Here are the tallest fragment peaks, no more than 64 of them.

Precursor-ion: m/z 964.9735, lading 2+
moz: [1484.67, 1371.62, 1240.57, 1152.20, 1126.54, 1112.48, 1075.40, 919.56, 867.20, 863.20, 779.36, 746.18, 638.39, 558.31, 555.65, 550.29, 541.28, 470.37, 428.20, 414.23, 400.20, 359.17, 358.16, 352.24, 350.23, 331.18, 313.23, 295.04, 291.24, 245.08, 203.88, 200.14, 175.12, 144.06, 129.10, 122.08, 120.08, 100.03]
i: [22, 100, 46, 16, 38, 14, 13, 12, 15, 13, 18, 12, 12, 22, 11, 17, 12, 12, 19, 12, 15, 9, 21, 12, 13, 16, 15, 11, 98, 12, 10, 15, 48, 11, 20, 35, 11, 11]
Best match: KAMNIMNSFINDIFDR
Chance of being right: 99%
Formula: C84H133N23O25S2; Precursor mass error: +2.1 ppm; Backbone bonds with an ion: 8 of 15; Stretches of unproven order: K1-A2, N4-I5, S8-I10, N11-D12, I13-D15
Labelled peaks:
- y11, 1371.62
- y1, 175.12
- y10, 1240.57
- y9, 1126.54
- b5, 558.31
- b4-NH3, 428.20
- y6, 779.36
- y4, 550.29
- b3, 331.18
- b2, 200.14
- b5-NH3, 541.28
- immonium F, 120.08
- int(MNI), 359.17

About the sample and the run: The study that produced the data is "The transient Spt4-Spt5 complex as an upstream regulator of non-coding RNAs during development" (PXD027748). Material from Paramecium tetraurelia was analysed. The sample: material: whole-cell extract; time: beginning of sexual cycle (meiosis); medium: WGP medium, then starved; extract: anti-FLAG immunoprecipitate. Digestion enzyme: trypsin. Recorded on Q Exactive.